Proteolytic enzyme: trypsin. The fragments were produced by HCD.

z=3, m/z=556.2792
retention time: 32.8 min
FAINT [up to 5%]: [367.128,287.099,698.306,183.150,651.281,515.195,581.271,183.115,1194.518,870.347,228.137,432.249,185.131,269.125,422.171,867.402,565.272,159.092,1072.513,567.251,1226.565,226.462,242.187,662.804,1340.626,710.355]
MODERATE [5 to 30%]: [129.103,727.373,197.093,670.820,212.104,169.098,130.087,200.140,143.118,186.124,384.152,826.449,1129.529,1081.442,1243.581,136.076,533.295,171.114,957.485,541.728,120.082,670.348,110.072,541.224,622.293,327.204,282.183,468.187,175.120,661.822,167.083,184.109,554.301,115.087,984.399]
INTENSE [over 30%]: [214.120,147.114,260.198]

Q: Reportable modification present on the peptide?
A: Nope.

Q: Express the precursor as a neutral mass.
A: 1665.816 Da, where the mass equals 3 times (m/z − 1.00728).

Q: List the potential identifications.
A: VNLPNGDMVGHTGDIK
Certainty: 99%
Could also be: -

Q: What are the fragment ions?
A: {"immonium H": 110.072, "y1-H2O": 129.103, "y1-NH3": 130.087, "y1": 147.114, "internal PN-CO": 184.109, "a2": 186.124, "b2-NH3": 197.093, "internal NL-CO": 200.140, "internal PN": 212.104, "b2": 214.120, "internal NL": 228.137, "y2-H2O": 242.187, "y2": 260.198, "internal PNG": 269.125, "internal NGD": 287.099, "b3": 327.204, "internal PNGD": 384.152, "y4": 432.249, "internal PNGDM": 515.195, "y5": 533.295, "y11²⁺": 565.272, "y12²⁺": 622.293, "y6": 670.348, "y13²⁺": 670.820, "b7": 710.355, "y7": 727.373, "y8": 826.449, "y9": 957.485, "y10": 1072.513, "y11": 1129.529, "y12": 1243.581, "y13": 1340.626}